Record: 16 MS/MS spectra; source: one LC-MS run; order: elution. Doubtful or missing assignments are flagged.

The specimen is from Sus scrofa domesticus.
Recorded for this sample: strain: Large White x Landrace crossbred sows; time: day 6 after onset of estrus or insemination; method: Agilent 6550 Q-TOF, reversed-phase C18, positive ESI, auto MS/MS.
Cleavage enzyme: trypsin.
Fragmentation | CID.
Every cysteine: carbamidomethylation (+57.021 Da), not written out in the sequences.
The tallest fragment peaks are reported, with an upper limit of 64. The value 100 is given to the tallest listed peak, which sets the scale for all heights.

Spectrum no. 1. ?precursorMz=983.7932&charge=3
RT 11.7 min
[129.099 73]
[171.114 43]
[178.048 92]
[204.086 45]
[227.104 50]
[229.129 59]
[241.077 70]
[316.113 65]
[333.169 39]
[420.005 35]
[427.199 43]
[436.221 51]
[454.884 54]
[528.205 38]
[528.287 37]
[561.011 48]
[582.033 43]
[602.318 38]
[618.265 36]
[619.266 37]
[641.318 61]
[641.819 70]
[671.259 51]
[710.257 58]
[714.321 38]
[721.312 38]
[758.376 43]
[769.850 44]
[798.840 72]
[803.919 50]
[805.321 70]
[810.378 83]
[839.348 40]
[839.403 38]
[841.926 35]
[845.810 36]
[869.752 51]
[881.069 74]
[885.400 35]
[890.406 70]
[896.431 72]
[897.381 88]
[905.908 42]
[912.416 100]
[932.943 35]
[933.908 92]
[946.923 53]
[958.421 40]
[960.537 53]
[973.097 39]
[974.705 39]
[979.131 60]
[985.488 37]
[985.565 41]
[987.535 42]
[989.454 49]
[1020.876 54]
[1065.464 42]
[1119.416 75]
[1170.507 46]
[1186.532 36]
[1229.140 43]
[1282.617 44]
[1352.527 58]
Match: VAGESQKPAEEPEGEEPNLEAGPEAAD(me)GK (less likely, 20%); else VAGESQKPAEEPEGEEPNLEAGPE(me)AADGK (less likely, 20%); else another sequence or form (about even, 60%)
Annotated peaks under the best match: 171.11 (b2) | 641.82 (y13(2+)) | 758.38 (y8) | 769.85 (b15(2+)) | 912.42 (y18(2+)) | 1282.62 (y13)

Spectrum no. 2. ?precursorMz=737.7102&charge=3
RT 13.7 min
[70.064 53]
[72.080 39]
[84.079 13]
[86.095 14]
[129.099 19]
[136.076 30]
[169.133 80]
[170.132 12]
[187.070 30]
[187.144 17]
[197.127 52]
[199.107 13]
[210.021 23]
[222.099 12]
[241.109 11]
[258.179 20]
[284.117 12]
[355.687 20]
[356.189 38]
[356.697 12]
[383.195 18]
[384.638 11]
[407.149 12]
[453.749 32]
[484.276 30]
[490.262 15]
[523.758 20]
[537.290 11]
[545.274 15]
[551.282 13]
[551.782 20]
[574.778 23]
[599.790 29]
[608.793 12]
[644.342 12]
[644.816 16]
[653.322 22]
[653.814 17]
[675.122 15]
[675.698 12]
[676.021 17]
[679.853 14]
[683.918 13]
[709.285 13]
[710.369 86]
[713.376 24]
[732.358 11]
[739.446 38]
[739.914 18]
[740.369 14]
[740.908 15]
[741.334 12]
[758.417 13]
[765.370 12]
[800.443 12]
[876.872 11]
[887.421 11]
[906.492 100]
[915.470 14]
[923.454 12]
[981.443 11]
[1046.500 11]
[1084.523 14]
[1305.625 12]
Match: no confident match

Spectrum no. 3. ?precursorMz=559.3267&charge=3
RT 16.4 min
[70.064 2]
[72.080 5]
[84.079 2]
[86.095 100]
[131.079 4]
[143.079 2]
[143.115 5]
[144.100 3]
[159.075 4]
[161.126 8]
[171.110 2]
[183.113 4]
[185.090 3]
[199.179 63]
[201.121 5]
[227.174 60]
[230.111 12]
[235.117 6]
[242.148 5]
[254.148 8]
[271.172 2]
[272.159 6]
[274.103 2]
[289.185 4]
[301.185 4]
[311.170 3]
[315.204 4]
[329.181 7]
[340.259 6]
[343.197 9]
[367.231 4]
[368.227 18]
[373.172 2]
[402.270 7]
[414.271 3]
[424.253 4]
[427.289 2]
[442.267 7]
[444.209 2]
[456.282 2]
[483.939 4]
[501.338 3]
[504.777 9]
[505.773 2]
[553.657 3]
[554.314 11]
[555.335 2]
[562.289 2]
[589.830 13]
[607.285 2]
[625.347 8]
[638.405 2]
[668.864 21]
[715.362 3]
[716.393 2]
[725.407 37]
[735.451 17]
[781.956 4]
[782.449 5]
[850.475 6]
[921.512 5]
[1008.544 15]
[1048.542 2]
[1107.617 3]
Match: unassigned

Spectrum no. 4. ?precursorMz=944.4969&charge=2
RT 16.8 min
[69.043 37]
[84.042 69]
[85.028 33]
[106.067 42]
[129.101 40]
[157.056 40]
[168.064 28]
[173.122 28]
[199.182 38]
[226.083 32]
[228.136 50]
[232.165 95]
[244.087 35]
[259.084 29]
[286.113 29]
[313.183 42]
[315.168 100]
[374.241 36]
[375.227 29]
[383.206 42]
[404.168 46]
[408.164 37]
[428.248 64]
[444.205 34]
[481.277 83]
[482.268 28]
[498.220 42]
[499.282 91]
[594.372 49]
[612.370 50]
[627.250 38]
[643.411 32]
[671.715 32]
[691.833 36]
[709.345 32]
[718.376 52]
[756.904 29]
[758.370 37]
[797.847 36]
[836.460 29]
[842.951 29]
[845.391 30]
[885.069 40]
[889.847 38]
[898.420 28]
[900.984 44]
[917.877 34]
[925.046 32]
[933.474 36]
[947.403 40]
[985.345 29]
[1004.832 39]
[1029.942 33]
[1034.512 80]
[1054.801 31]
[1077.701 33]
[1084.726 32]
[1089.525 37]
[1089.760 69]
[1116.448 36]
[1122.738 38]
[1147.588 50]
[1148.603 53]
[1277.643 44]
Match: no confident match

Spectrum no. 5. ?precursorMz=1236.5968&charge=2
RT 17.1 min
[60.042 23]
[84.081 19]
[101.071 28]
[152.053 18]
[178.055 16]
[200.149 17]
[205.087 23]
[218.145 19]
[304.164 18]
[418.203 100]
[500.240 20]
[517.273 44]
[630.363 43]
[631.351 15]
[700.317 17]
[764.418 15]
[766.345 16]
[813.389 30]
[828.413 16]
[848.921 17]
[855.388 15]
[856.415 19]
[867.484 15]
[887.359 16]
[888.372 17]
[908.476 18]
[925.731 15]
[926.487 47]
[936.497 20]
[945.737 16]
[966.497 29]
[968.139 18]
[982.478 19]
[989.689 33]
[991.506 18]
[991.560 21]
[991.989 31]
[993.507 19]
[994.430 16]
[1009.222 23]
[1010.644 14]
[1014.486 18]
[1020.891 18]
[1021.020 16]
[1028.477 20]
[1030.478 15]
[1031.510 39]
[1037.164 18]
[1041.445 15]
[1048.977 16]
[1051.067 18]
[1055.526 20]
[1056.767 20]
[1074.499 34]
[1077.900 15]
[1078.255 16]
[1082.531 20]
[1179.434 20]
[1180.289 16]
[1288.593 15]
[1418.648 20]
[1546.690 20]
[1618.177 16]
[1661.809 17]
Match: IAQLEEELEEEQGNTELVND(me)R (less likely, 25%); else IAQLEEELEEEQGNTELVNDR(me) (less likely, 15%); else another sequence or form (about even, 60%)
Annotated peaks under the best match: 101.07 (imm. Q) | 304.16 (y2) | 418.20 (y3) | 500.24 (y4-NH3) | 517.27 (y4) | 630.36 (y5) | 700.32 (y12-H2O(2+)) | 813.39 (b7) | 908.48 (b8-H2O) | 926.49 (b8) | 1014.49 (y9-NH3) | 1031.51 (y9) | 1055.53 (b9) | 1288.59 (y11) | 1546.69 (y13)

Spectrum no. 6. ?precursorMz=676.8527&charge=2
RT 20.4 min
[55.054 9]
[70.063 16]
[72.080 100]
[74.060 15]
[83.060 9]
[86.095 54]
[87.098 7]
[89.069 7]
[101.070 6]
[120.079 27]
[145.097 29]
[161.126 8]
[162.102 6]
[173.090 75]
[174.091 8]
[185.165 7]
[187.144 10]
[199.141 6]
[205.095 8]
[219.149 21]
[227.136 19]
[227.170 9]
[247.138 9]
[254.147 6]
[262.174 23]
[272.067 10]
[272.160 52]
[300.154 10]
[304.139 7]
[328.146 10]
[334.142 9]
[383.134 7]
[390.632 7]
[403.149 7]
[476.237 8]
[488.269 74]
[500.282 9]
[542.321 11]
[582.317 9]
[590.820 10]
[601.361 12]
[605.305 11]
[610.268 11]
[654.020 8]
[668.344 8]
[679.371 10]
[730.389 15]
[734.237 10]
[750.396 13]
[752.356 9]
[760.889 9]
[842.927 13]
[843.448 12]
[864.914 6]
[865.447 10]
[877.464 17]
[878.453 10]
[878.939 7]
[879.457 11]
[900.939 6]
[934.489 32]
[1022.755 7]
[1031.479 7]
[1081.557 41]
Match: no confident match

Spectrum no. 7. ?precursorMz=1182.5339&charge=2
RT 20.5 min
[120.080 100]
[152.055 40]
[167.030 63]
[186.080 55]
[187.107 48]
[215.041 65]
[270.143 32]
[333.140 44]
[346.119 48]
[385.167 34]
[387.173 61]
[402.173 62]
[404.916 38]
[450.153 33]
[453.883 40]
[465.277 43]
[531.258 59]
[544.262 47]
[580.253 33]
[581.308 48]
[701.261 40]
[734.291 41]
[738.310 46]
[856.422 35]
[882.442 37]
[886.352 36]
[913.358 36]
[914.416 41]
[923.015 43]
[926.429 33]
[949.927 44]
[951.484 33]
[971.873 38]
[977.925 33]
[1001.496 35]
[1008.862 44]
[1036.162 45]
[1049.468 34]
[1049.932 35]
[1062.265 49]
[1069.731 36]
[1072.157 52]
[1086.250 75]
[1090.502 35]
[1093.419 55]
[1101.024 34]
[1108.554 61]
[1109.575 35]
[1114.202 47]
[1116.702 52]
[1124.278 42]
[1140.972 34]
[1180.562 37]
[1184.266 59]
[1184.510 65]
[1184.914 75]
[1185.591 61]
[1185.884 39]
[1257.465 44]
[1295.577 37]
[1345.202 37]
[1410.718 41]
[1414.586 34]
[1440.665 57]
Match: not identified

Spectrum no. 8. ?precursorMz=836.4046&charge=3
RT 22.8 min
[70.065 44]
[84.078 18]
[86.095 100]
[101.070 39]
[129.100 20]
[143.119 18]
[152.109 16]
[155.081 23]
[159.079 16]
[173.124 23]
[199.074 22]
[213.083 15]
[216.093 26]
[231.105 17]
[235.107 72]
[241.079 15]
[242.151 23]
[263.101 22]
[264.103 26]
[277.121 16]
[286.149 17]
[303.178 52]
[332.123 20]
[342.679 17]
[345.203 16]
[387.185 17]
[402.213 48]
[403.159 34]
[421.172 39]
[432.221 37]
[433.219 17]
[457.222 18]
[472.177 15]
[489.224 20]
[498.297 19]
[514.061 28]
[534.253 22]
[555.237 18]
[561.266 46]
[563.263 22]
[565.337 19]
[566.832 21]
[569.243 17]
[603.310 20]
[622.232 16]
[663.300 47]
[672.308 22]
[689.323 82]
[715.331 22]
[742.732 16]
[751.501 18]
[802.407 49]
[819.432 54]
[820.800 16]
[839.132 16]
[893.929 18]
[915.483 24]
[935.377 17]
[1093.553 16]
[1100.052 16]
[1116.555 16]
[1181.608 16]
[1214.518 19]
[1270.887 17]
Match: DFSALESQLQDTQELLQEENR(me) (highly likely, 85%); else another sequence or form (less likely, 15%)
Formula: C105H167N29O42
Precursor error: +3.8 ppm
Bonds covered: 10 of 20
Order not fixed by the main ion series: D1-F2, S3-A4, S7-E14, N20-R21
Annotated peaks: 86.10 (imm. L/I) | 101.07 (imm. Q) | 235.11 (a2) | 263.10 (b2) | 286.15 (y2-NH3) | 303.18 (y2) | 332.12 (b3-H2O) | 403.16 (b4-H2O) | 421.17 (b4) | 432.22 (y3) | 534.25 (b5) | 561.27 (y4) | 663.30 (b6) | 689.32 (y5) | 802.41 (y6) | 915.48 (y7)

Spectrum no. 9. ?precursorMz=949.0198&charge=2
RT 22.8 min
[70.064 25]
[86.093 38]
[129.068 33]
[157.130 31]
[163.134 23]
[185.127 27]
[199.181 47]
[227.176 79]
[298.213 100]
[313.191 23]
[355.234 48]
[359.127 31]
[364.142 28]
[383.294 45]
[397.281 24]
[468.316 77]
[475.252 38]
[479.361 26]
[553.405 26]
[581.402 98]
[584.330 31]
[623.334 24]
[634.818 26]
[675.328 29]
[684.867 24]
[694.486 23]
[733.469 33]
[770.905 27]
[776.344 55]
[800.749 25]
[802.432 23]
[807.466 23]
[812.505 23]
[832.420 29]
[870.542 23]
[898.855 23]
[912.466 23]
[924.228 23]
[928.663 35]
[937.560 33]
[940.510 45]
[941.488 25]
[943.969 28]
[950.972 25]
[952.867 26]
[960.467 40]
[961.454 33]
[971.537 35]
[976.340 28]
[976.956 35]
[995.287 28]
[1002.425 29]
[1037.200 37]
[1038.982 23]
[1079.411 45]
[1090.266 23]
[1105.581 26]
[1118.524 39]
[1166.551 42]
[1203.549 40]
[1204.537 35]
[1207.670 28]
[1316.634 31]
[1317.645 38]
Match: no confident match

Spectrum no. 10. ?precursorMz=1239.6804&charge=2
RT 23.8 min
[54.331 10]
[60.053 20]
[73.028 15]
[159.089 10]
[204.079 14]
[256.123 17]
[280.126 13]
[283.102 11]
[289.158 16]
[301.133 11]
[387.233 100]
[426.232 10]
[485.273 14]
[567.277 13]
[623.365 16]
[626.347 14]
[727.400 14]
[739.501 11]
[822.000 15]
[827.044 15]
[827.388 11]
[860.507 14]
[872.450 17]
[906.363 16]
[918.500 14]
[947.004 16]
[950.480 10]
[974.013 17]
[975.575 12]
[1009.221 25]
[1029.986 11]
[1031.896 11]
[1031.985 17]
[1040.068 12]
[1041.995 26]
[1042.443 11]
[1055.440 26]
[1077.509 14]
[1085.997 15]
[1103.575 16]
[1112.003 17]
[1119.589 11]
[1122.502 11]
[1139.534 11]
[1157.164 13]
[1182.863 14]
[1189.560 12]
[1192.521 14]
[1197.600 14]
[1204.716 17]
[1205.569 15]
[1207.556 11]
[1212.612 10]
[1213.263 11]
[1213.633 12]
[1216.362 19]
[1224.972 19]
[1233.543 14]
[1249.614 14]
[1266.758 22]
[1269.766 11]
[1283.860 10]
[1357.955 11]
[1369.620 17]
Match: SVSISGPVVEEQPPVLNIFVPTR(me) (about even, 40%); else another sequence or form (about even, 60%)
Annotated peaks: 387.23 (y3) | 727.40 (b8) | 860.51 (y7) | 1212.61 (b12) | 1266.76 (y11)

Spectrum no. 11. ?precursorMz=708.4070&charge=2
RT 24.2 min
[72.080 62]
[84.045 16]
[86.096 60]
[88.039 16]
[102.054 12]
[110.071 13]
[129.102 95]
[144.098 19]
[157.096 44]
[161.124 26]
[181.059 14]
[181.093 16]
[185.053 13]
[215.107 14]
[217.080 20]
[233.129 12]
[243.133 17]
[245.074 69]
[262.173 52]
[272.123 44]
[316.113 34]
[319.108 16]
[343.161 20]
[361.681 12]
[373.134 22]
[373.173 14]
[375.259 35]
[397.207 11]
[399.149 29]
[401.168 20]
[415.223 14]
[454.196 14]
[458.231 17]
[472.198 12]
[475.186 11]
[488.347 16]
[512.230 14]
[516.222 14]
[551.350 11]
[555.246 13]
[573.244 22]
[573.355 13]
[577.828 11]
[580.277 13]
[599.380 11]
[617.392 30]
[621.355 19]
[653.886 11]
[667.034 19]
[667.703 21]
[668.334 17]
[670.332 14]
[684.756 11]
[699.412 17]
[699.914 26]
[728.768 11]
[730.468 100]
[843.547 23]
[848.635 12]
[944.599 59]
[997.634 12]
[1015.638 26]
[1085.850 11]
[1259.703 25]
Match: unidentified

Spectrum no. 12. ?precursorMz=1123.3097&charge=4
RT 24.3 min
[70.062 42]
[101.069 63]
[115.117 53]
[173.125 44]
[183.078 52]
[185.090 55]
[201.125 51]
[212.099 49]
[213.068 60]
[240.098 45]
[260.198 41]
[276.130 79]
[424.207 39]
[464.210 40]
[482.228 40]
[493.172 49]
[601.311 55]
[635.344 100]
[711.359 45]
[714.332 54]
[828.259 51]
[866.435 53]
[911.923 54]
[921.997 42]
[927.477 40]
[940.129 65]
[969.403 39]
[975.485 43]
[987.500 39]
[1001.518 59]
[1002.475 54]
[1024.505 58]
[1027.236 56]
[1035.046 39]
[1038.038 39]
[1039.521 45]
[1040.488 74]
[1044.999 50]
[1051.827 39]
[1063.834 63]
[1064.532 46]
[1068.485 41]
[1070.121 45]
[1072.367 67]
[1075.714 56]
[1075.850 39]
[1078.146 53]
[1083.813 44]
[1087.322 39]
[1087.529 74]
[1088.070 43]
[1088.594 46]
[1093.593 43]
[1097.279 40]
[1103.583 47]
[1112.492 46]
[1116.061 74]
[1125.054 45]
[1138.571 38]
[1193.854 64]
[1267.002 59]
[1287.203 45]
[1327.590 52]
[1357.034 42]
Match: FQGLQQQELKPDGVVADSSAELQSLEQQLEEAQTENFNIK as its M+1 isotope (less likely, 25%); else another sequence or form (more likely than not, 75%)
Annotated peaks: 70.06 (imm. P) | 101.07 (imm. Q) | 260.20 (y2) | 276.13 (b2) | 635.34 (y5) | 927.48 (b17(2+)) | 975.49 (y8-H2O) | 1002.48 (y17-NH3(2+)) | 1064.53 (y9)

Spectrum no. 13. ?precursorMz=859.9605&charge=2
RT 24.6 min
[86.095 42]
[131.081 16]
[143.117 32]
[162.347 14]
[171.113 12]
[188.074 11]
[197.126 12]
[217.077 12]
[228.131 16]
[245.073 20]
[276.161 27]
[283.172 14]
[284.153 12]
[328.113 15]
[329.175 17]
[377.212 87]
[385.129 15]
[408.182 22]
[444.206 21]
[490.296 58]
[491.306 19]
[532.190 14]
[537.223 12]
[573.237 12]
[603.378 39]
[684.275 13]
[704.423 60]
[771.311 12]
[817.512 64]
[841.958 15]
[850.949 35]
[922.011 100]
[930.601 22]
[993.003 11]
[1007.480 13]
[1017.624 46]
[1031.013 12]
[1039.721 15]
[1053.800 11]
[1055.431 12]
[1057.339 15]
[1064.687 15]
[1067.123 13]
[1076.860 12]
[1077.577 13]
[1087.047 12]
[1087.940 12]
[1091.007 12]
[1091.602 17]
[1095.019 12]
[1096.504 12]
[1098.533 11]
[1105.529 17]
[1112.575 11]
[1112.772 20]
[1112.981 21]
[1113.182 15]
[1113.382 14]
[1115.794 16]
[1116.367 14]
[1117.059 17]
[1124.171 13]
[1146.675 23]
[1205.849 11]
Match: GLGTDEESILTLLTSR(me) (highly likely, 85%); else another sequence or form (less likely, 15%)
Formula: C73H127N19O28
Precursor error: -1.9 ppm
Bonds covered: 13 of 15
Order not fixed by the main ion series: G1-L2, S15-R16
Annotated peaks: 86.10 (imm. L/I) | 143.12 (a2) | 171.11 (b2) | 228.13 (b3) | 245.07 (int DE) | 276.16 (y2) | 329.18 (b4) | 377.21 (y3) | 444.21 (b5) | 490.30 (y4) | 573.24 (b6) | 603.38 (y5) | 684.28 (b7-H2O) | 704.42 (y6) | 771.31 (b8-H2O) | 817.51 (y7) | 850.95 (prec-H2O(2+)) | 930.60 (y8) | 1017.62 (y9) | 1098.53 (b11-H2O) | 1146.68 (y10)

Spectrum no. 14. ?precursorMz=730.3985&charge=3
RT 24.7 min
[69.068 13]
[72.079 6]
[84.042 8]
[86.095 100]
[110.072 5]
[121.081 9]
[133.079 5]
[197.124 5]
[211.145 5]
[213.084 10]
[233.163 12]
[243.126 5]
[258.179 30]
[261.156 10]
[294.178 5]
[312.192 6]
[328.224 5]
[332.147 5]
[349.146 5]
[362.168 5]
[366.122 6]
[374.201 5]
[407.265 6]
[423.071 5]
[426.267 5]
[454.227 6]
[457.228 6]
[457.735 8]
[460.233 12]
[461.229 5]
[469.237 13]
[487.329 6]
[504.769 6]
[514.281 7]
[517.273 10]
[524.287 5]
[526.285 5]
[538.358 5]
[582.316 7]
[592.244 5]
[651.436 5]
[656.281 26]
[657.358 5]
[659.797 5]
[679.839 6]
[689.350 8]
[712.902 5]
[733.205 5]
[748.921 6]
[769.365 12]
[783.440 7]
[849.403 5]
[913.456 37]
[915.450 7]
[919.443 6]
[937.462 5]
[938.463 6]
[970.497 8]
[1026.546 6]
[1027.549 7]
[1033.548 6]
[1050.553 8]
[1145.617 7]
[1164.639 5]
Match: unidentified

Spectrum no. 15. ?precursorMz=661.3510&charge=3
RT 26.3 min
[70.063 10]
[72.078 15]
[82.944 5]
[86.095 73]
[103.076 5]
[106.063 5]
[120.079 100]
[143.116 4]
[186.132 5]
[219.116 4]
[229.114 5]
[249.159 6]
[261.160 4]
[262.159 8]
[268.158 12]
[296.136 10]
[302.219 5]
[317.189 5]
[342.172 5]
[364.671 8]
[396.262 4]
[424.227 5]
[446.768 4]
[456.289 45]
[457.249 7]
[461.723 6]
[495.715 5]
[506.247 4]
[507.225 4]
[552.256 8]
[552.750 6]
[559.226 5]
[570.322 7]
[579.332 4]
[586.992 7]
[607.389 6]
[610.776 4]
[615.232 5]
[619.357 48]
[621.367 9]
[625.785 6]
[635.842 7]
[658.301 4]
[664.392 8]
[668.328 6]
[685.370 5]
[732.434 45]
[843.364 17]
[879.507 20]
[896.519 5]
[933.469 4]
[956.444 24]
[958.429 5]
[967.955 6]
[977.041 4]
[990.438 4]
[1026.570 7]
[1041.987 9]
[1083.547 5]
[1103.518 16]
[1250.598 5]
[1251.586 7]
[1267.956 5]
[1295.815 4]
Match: THGFDGLDLFFLYPGLR(me) (highly likely, 85%); else another sequence or form (less likely, 15%)
Formula: C96H136N22O24
Precursor error: +10.8 ppm
Bonds covered: 9 of 16
Order not fixed by the main ion series: T1-G3, F4-L7, P14-G15, L16-R17
Annotated peaks: 70.06 (imm. P) | 86.10 (imm. L/I) | 120.08 (imm. F) | 261.16 (int LF) | 296.14 (b3) | 302.22 (y2) | 364.67 (b7(2+)) | 456.29 (y4) | 552.26 (b10(2+)) | 619.36 (y5) | 625.79 (b11(2+)) | 732.43 (y6) | 843.36 (b8) | 879.51 (y7) | 956.44 (b9) | 1026.57 (y8) | 1103.52 (b10) | 1250.60 (b11)

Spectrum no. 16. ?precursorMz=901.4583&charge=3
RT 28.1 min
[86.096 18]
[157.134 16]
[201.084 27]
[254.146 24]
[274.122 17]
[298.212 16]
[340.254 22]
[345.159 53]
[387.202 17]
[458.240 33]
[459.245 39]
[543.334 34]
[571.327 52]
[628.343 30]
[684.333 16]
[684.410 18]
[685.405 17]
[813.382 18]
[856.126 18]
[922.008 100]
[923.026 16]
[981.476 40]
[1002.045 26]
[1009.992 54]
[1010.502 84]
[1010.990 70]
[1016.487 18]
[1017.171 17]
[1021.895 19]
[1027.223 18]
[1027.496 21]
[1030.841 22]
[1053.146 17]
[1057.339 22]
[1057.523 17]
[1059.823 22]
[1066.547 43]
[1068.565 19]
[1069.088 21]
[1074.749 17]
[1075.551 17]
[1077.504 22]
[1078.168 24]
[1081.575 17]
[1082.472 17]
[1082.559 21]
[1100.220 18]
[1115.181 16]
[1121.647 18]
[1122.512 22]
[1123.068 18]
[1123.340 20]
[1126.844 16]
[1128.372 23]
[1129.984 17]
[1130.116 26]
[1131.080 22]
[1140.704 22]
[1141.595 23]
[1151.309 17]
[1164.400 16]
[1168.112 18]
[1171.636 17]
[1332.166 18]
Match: no confident match